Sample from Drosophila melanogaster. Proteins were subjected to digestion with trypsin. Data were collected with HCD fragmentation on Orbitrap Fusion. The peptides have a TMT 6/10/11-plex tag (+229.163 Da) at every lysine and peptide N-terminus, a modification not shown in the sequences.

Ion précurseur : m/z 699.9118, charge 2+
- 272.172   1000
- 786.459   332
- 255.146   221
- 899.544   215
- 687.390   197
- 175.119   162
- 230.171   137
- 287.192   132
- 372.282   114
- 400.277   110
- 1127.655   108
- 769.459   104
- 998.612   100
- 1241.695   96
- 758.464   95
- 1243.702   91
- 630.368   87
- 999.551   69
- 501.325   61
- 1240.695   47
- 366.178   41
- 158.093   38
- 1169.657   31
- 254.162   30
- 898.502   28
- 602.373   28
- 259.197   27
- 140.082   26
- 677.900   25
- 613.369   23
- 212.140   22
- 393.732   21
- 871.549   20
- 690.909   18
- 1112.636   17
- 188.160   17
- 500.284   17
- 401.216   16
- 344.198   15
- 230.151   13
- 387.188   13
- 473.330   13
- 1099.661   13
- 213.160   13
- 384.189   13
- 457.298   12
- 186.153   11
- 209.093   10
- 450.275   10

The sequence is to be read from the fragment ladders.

The precursor at m/z 699.9118 with charge 2+ has a neutral mass of 1397.809 Da.

y ladder as read from the C-terminus, with water plus a proton (19.018) as the base:
y1 175.119: +156.101 = R
y2 272.172: +97.053 = P
y3 401.216: +129.044 = E
y4 500.284: +99.068 = V
y5 613.369: +113.085 = L/I
y(n) 769.459: +156.090 = tentatively R, or G + V, order unknown
y(n) 898.502: +129.043 = E
y(n) 999.551: +101.049 = T
y(n) 1112.636: +113.085 = L/I
Step from the final y ion to the whole peptide (MH+): 286.18 = G with the terminal +229.16

Starting from a proton (1.007), the b series reads from the N-terminus:
b1 287.192: +286.185 = G with the terminal +229.16
b2 400.277: +113.085 = L/I
b3 501.325: +101.048 = T
b4 630.368: +129.043 = E
b5 687.390: +57.022 = G
b6 786.459: +99.069 = V
b7 899.544: +113.085 = L/I
b8 998.612: +99.068 = V
b9 1127.655: +129.043 = E
Spacing between the final b ion and MH+ minus water: 253.15 = tentatively P + R, order unknown

GITEGVIVEPR matches; calculated mass 1397.808 Da. The ladders do not distinguish L from I.

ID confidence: firm
Labelled peaks: 272.17 = y(2) | 786.46 = b(6) | 255.15 = y(2)-NH3 | 899.54 = b(7) | 687.39 = b(5) | 175.12 = y(1) | 230.17 = cleaved tag | 287.19 = b(1) | 372.28 = a(2) | 400.28 = b(2) | 1127.66 = b(9) | 769.46 = y(7) | 998.61 = b(8) | 758.46 = a(6) | 630.37 = b(4) | 999.55 = y(9) | 501.33 = b(3) | 158.09 = y(1)-NH3 | 254.16 = y(2)-H2O | 898.50 = y(8) | 602.37 = a(4) | 259.20 = a(1) | 613.37 = y(5) | 871.55 = a(7) | 690.91 = prec-H2O²⁺ | 1112.64 = y(10) | 500.28 = y(4) | 401.22 = y(3) | 387.19 = internal TEGV | 473.33 = a(3) | 1099.66 = a(9) | 213.16 = internal VI | 384.19 = y(3)-NH3